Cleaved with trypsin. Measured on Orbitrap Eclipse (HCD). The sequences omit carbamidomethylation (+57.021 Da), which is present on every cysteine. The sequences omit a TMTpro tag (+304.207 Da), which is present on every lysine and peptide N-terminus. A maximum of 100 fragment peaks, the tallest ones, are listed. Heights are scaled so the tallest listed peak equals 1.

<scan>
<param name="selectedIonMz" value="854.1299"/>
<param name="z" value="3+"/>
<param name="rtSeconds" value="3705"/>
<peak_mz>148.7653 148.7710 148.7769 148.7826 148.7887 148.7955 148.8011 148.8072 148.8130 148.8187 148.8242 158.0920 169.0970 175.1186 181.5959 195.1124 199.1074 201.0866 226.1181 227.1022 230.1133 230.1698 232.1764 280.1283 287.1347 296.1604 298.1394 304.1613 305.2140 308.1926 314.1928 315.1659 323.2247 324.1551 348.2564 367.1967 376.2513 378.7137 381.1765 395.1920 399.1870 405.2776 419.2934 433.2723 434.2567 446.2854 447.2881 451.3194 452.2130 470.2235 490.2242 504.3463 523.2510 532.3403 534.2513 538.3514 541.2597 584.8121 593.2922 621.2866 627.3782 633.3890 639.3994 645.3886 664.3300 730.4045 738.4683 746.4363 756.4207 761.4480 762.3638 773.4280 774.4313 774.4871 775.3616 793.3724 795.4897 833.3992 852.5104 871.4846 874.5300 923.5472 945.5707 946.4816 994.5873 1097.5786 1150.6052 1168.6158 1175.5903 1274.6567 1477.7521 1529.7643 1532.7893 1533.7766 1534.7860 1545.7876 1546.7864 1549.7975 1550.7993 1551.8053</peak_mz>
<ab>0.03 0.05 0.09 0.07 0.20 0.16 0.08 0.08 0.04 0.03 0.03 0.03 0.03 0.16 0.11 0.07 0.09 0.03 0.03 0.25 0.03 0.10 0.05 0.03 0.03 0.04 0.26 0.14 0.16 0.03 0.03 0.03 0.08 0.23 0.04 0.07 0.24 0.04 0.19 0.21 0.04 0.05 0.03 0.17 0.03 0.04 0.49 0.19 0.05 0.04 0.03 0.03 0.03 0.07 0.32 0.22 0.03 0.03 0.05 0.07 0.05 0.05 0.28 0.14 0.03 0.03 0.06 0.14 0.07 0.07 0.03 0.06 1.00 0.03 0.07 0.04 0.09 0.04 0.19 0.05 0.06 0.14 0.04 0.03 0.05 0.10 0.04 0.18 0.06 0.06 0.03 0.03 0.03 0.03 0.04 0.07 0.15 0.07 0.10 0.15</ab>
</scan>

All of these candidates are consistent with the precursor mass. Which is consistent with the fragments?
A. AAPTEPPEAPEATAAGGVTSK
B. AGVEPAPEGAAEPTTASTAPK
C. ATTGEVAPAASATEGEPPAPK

Option: A; peptide: AAPTEPPEAPEATAAGGVTSK.

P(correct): 99%
Fragment assignments: 451.3194 [y1], 538.3514 [y2], 639.3994 [y3], 738.4683 [y4], 795.4897 [y5], 852.5104 [y6], 923.5472 [y7], 994.5873 [y8], 376.2513 [b1], 447.2881 [b2], 645.3886 [b4], 774.4313 [b5], 871.4846 [b6], 1097.5786 [b8], 1168.6158 [b9], 627.3782 [b4-H2O], 756.4207 [b5-H2O], 1150.6052 [b9-H2O], 348.2564 [a1], 419.2934 [a2], 746.4363 [a5], 280.1283 [internal-PEA-H2O], 298.1394 [internal-PEA], 315.1659 [internal-ATAA], 324.1551 [internal-EPP], 395.1920 [internal-PPEA], 399.1870 [internal-APTE], 470.2235 [internal-PEATA], 541.2597 [internal-PEATAA], 621.2866 [internal-PPEAPE], 305.2140 [cleaved tag]
Likely interfering peptide: QVTQLAIDTEER, charge 2, m/z 853.97; its peaks: 175.1186 [y1], 304.1613 [y2], 532.3403 [b2], 534.2513 [y4], 633.3890 [b3], 761.4480 [b4], 762.3638 [y6], 833.3992 [y7], 874.5300 [b5], 945.5707 [b6], 946.4816 [y8], 1175.5903 [y10], 1274.6567 [y11]